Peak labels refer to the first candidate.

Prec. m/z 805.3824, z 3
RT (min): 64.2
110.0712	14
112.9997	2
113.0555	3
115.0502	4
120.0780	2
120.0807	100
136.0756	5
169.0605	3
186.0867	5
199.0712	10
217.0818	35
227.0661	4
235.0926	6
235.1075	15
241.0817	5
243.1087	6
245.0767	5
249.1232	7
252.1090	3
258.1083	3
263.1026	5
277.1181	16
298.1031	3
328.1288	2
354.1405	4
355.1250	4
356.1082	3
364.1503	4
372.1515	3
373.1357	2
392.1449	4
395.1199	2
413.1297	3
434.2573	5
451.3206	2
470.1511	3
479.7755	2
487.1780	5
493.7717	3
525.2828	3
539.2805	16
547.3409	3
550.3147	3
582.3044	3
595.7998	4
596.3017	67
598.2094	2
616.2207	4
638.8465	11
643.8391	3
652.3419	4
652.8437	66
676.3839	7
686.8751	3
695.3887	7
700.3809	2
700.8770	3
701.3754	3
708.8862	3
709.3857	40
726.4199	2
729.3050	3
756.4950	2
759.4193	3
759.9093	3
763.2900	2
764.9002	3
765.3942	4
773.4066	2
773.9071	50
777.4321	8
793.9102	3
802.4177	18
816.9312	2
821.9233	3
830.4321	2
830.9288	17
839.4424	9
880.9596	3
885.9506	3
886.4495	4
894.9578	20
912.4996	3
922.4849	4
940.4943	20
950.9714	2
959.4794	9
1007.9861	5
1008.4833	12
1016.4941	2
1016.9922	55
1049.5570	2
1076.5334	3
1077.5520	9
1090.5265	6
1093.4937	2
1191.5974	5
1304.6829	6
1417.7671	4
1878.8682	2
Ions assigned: y2+ +ES = 235.0926 | b1+ +(tmtpro)-E = 434.2573 | b2+ +I = 547.3409 | b3+ +E = 676.3839 | b4+ +T = 777.4321 | b5+ +Y = 940.4943 | b6+ +H = 1077.5520 | b6++ = 539.2805 | b7+ +N = 1191.5974 | b7++ = 596.3017 | b8+ +L = 1304.6829 | b8++ = 652.8437 | b9+ +L = 1417.7671 | b9++ = 709.3857 | b10++ +E = 773.9071 | b11++ +G = 802.4177 | b12++ +G = 830.9288 | b13++ +Q = 894.9578 | b14++ +E = 959.4794 | b15++ +D = 1016.9922 | b16++ +F = 1090.5265 | y2-H2O+ = 217.0818 | y3-H2O+ = 364.1503 | b4-H2O+ = 759.4193 | b5-H2O+ = 922.4849 | b8-H2O++ = 643.8391 | b9-H2O++ = 700.3809 | b9-NH3++ = 700.8770 | b10-H2O++ = 764.9002 | b10-NH3++ = 765.3942 | b11-NH3++ = 793.9102 | b12-H2O++ = 821.9233 | b13-H2O++ = 885.9506 | b13-NH3++ = 886.4495 | b14-NH3++ = 950.9714 | b15-H2O++ = 1007.9861 | b15-NH3++ = 1008.4833 | a5+ = 912.4996 | a6+ = 1049.5570 | int GG = 115.0502 | int GQ = 186.0867 | int ED-H2O = 227.0661 | int DF-CO = 235.1075 | int GGQ = 243.1087 | int ED = 245.0767 | int FE-CO = 249.1232 | int HN = 252.1090 | int QE = 258.1083 | int DF = 263.1026 | int FE = 277.1181 | int QED-H2O = 355.1250 | int EGGQ = 372.1515 | int QED = 373.1357 | int EDF = 392.1449 | Imm-H = 110.0712 | Imm-F = 120.0807 | Imm-Y = 136.0756 | b9-NH3++ isotope = 701.3754
Candidate peptides:
1) (tmtpro)-EIETYHNLLEGGQEDFES	almost certain, 99%
Mods: a TMTpro tag on the N-terminus
Precursor mass error: +0.3 ppm
Matched intensity: 84%
Bond coverage: 16 of 17
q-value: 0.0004
Measured neutral mass: 2413.125 Da
Order not fixed by the main ion series: E17-S18

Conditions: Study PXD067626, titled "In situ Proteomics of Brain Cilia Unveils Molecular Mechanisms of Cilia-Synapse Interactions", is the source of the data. Biological source: Mus musculus. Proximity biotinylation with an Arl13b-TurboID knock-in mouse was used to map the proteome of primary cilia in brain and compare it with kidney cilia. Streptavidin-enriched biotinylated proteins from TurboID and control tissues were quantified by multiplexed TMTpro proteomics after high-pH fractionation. Digested with trypsin. Dissociation method: HCD.